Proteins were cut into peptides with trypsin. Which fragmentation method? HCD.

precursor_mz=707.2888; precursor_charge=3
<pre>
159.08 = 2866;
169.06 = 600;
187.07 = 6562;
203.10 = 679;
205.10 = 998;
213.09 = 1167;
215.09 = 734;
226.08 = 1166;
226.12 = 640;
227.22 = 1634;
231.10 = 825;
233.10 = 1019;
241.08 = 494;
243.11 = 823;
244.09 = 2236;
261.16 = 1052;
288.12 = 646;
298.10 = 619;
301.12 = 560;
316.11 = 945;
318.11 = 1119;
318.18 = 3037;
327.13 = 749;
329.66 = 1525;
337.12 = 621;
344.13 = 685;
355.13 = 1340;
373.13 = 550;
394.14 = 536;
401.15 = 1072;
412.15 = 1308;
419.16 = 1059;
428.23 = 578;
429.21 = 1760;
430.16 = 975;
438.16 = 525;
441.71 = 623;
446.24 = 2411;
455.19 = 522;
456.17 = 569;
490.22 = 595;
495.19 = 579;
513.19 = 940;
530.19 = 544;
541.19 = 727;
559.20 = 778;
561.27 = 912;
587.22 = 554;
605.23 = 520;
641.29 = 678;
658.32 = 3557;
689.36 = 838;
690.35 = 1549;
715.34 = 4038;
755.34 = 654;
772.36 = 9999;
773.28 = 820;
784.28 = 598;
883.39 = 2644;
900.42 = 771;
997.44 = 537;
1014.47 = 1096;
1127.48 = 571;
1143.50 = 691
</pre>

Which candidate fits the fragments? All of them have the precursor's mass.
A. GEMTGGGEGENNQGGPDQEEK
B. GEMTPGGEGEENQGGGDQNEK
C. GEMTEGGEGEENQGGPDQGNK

C
Matched b and y fragment ions: 4 for A, 3 for B and 15 for C.

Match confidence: high
Labelled peaks: 159.08: a(2); 169.06: b(2)-H2O; 187.07: b(2); 203.10: int. TE-CO; 205.10: int. MT-CO; 213.09: int. PD; 215.09: int. MT-H2O; 226.08: int. EN-H2O; 231.10: int. TE; 233.10: int. MT; 243.11: int. NQ; 244.09: int. EN; 261.16: y(2); 288.12: int. TEG; 298.10: int. EGE-H2O; 301.12: int. DQG; 316.11: int. EGE; 318.11: b(3); 318.18: y(3); 327.13: int. GGPD; 329.66: y(6)++; 355.13: int. EEN-H2O; 373.13: int. EEN; 401.15: b(4)-H2O; 419.16: b(4); 428.23: y(4)-H2O; 429.21: y(4)-NH3; 430.16: int. GEEN; 441.71: y(9)-H2O++; 446.24: y(4); 530.19: b(5)-H2O; 561.27: y(5); 587.22: b(6)-H2O; 605.23: b(6); 641.29: y(6)-NH3; 658.32: y(6); 715.34: y(7); 755.34: y(8)-NH3; 772.36: y(8); 773.28: b(8)-H2O; 883.39: y(9)-NH3; 900.42: y(9); 997.44: y(10)-NH3; 1014.47: y(10); 1143.50: y(11)